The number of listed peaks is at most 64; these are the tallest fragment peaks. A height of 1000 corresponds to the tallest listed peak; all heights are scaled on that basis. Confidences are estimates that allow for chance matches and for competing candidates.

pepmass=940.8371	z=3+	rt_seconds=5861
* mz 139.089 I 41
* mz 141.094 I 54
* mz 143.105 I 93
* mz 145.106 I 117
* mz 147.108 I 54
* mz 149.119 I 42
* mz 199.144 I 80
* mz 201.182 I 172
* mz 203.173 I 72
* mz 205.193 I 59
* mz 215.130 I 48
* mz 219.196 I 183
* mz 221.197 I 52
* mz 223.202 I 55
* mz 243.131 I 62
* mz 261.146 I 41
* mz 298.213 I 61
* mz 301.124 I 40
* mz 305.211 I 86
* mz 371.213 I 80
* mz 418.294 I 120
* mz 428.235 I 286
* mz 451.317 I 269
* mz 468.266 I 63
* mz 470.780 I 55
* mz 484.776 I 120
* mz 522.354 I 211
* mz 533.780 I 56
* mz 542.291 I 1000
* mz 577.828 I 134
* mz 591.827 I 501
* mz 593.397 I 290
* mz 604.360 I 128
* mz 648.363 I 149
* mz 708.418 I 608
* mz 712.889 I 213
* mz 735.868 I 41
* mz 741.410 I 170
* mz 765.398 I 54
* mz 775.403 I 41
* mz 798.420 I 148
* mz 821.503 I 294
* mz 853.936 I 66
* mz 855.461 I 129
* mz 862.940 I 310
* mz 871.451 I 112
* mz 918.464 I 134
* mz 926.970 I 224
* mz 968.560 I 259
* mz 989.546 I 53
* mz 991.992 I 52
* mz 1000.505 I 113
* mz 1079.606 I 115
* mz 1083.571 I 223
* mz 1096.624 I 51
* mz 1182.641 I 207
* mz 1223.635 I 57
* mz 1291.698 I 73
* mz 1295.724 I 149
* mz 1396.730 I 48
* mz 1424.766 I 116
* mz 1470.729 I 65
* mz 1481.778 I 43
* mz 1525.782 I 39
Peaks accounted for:
m/z 305.211: intact tag
m/z 371.213: b4 2+
m/z 418.294: b1
m/z 428.235: b5 2+
m/z 451.317: y1
m/z 484.776: b6 2+
m/z 522.354: y2
m/z 533.780: b7-NH3 2+
m/z 542.291: b7 2+
m/z 591.827: b8 2+
m/z 593.397: y3
m/z 604.360: b3
m/z 648.363: b9 2+
m/z 708.418: y4
m/z 712.889: b10 2+
m/z 798.420: b12 2+
m/z 821.503: y5
m/z 853.936: b13-H2O 2+
m/z 855.461: b5
m/z 862.940: b13 2+
m/z 918.464: b14-NH3 2+
m/z 926.970: b14 2+
m/z 991.992: b15-NH3 2+
m/z 1000.505: b15 2+
m/z 1079.606: y7-NH3
m/z 1083.571: b7
m/z 1096.624: y7
m/z 1182.641: b8
m/z 1295.724: b9
m/z 1396.730: y10
m/z 1424.766: b10
m/z 1481.778: b11
m/z 1525.782: y11
Hits:
  [+304.2054]-LGEHNIDVLEGNEQFIN[+0.9840]AAK[+304.2054] | almost certain
Mods: an iTRAQ 8-plex tag on the N-terminus, deamidation on N17 and an iTRAQ 8-plex tag on K20
Mass error: -0.7 ppm
Explained intensity: 72%
Backbone bonds with an ion: 18 of 19
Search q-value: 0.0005
Protein: Trypsin (P00761)
Residues: 58-77
Order not shown by the fragments: G2-E3

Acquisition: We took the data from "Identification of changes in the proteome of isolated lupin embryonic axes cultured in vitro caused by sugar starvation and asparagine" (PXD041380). The study's record names Lupinus albus and Lupinus mutabilis. The sample: material: embryonic axes; time: 96 h in vitro culture; medium: Heller medium. The proteins had been digested by trypsin. Instrument used: Q Exactive.